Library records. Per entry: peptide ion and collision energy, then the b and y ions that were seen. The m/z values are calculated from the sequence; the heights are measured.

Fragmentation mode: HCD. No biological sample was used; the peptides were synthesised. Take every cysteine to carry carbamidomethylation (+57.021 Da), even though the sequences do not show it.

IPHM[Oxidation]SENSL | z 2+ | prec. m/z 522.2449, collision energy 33
[110.071, 120] imm. H; [132.102, 1000] y1; [211.144, 120] b2; [219.134, 790] y2; [348.203, 200] b3; [356.160, 80] b6++
[413.182, 250] b7++; [465.703, 60] y8++; [495.238, 130] b4; [582.270, 100] b5; [711.313, 340] b6; [825.356, 660] b7
[833.346, 70] y7; [912.388, 190] b8; [930.399, 170] y8

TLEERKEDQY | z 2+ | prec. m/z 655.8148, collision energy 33
[182.081, 200] y1; [215.139, 1000] b2; [310.140, 225] y2; [344.182, 150] b3; [419.706, 25] y6++; [425.167, 50] y3
[443.735, 100] b7++; [473.224, 50] b4; [484.228, 125] y7++; [501.249, 700] b8++; [548.749, 325] y8++; [565.278, 425] b9++
[605.291, 325] y9++; [629.325, 150] b5; [682.304, 75] y5; [757.420, 175] b6; [838.405, 150] y6; [886.463, 225] b7
[967.448, 275] y7; [1001.490, 675] b8; [1096.491, 800] y8; [1129.548, 75] b9; [1209.575, 50] y9

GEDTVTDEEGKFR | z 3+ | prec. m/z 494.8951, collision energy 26
[175.119, 40] y1; [187.071, 720] b2; [254.156, 30] y4++; [302.098, 160] b3; [318.677, 20] y5++; [322.187, 60] y2
[383.198, 70] y6++; [403.146, 80] b4; [440.712, 110] y7++; [450.282, 10] y3; [491.235, 830] y8++; [502.214, 10] b5
[507.304, 80] y4; [540.770, 450] y9++; [591.293, 310] y10++; [636.346, 50] y5; [648.807, 1000] y11++; [765.389, 50] y6
[880.416, 70] y7; [981.464, 150] y8; [1080.532, 20] y9

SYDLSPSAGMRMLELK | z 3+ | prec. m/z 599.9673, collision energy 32
[147.113, 160] y1; [251.103, 280] b2; [260.197, 280] y2; [366.130, 420] b3; [389.239, 30] y3; [479.214, 20] b4
[524.786, 20] y9++; [566.246, 10] b5; [568.302, 40] y10++; [616.828, 1000] y11++; [633.364, 10] y5; [660.344, 730] y12++
[716.886, 260] y13++; [774.400, 650] y14++; [789.465, 20] y6; [855.931, 10] y15++; [920.506, 10] y7; [977.527, 60] y8
[1048.564, 30] y9; [1135.596, 70] y10; [1232.649, 120] y11; [1319.681, 30] y12

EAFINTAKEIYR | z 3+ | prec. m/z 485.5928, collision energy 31
[175.119, 150] y1; [201.087, 60] b2; [338.182, 70] y2; [354.706, 80] y5++; [390.224, 50] y6++; [440.748, 220] y7++
[451.266, 120] y3; [497.769, 1000] y8++; [554.311, 670] y9++; [580.309, 240] y4; [627.846, 380] y10++; [663.364, 50] y11++
[708.404, 180] y5; [779.441, 160] y6; [880.489, 100] y7; [994.532, 110] y8

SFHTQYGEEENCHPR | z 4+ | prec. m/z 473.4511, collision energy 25
[137.082, 20] y3+++; [175.119, 10] y1; [272.172, 270] y2; [285.134, 30] y4++; [301.140, 50] b5++; [342.156, 80] y5++
[372.167, 70] b3; [376.489, 30] y9+++; [382.672, 30] b6++; [406.677, 80] y6++; [409.231, 80] y3; [411.182, 20] b7++
[430.844, 80] y10+++; [471.198, 330] y7++; [475.704, 10] b8++; [535.720, 280] y8++; [552.899, 80] y13+++; [564.230, 1000] y9++
[569.261, 60] y4; [601.273, 260] b5; [601.922, 50] y14+++; [645.762, 260] y10++; [683.304, 80] y5; [764.336, 50] b6
[812.347, 40] y6; [821.358, 30] b7; [941.389, 40] y7

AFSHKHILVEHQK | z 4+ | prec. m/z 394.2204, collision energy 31
[147.113, 270] y1; [181.096, 30] y4+++; [206.619, 80] y3++; [219.113, 150] b2; [271.140, 30] y4++; [275.171, 230] y2
[312.180, 40] b8+++; [320.674, 100] y5++; [335.194, 180] y8+++; [354.682, 30] b6++; [377.216, 140] y6++; [388.217, 60] b10+++
[412.230, 560] y3; [423.579, 200] y10+++; [433.758, 60] y7++; [452.590, 600] y11+++; [467.767, 70] b8++; [501.612, 230] y12+++
[502.288, 340] y8++; [541.273, 680] y4; [566.335, 150] y9++; [571.299, 50] b5; [634.865, 90] y10++; [640.341, 1000] y5
[678.381, 160] y11++; [753.425, 750] y6; [866.509, 180] y7; [1003.568, 100] y8; [1131.663, 30] y9

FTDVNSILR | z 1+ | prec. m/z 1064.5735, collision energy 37
[175.119, 700] y1; [249.123, 140] b2; [288.203, 130] y2; [364.150, 600] b3; [401.287, 100] y3; [463.219, 180] b4
[488.319, 100] y4; [664.294, 100] b6; [701.430, 1000] y6; [816.457, 140] y7